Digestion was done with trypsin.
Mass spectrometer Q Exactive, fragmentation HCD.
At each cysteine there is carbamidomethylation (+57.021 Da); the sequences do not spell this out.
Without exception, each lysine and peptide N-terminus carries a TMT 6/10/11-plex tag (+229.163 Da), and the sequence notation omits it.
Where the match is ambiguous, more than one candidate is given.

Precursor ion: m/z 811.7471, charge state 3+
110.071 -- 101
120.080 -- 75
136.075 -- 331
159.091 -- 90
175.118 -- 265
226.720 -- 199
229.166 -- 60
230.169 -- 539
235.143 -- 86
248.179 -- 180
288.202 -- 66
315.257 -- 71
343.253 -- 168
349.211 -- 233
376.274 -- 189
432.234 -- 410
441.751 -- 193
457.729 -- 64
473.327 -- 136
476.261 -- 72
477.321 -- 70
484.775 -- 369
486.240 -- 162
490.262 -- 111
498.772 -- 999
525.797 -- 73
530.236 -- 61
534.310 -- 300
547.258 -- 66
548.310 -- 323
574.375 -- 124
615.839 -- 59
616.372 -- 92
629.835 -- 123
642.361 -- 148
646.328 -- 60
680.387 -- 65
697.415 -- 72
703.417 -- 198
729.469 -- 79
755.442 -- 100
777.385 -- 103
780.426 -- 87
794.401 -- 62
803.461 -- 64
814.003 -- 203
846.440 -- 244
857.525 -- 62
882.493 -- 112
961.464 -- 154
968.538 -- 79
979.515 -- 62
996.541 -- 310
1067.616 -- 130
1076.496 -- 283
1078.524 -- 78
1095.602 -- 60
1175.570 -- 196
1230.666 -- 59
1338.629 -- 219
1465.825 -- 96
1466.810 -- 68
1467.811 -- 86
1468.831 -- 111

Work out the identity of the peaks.
136.075 = immonium Y | 159.091 = immonium W | 175.118 = y1+ | 230.169 = tag ion | 349.211 = b4++ | 432.234 = y3+ | 441.751 = b6++ | 490.262 = b7-NH3++ | 498.772 = b7++ | 530.236 = y4-NH3+ | 547.258 = y4+ | 548.310 = b8++ | 629.835 = b9++ | 646.328 = y5+ | 680.387 = b4-NH3+ | 697.415 = b4+ | 794.401 = b12++ | 846.440 = y7+ | 882.493 = b6+ | 961.464 = y8+ | 968.538 = a7+ | 979.515 = b7-NH3+ | 996.541 = b7+ | 1067.616 = a8+ | 1076.496 = y9+ | 1095.602 = b8+ | 1175.570 = y10+ | 1338.629 = y11+

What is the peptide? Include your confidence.
RPVDANNVYVDDSLVDWAR (almost certain, 99%)

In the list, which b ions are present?
b4, b6, b7, b8, b9 and b12.

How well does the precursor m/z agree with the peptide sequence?
The mass error is -3.8 ppm, as the calculated m/z is 811.7502.

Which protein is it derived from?
Proline-rich receptor-like protein kinase PERK1 (PERK1, Q9LV48), residues 478 to 496 (not unique: other genes encoding it, 3).

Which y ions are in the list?
y1, y3, y4, y5, y7, y8, y9, y10 and y11.